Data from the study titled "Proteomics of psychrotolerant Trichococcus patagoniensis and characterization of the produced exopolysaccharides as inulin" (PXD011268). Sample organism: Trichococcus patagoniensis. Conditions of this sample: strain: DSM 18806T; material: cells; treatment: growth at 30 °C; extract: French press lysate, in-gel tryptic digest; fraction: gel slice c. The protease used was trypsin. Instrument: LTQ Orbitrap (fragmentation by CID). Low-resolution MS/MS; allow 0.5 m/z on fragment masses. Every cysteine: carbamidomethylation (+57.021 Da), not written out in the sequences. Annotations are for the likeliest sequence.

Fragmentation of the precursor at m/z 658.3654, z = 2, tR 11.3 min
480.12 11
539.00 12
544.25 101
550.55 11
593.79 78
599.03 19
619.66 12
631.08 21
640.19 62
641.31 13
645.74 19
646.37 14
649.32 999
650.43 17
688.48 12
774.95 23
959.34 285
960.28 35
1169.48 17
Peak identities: y6 631.08 | y10 959.34 | y11^2 544.25 | y12^2 593.79 | precursor-H2O^2 649.32 | y10+i 960.28
Top candidate: EVKPSSGTVQVGK
Conf.: 99%
Competing matches: -
Modified residues: none; Chemical formula: C56H98N16O20; Theoretical neutral mass: 1314.7143 Da; Share of listed intensity explained: 86%; Backbone bonds with an ion: 4 of 12; From protein: Cell division ATP-binding protein FtsE (ftsE, A0A2T5IMJ0); Order not shown by the fragments: P4-G7, T8-K13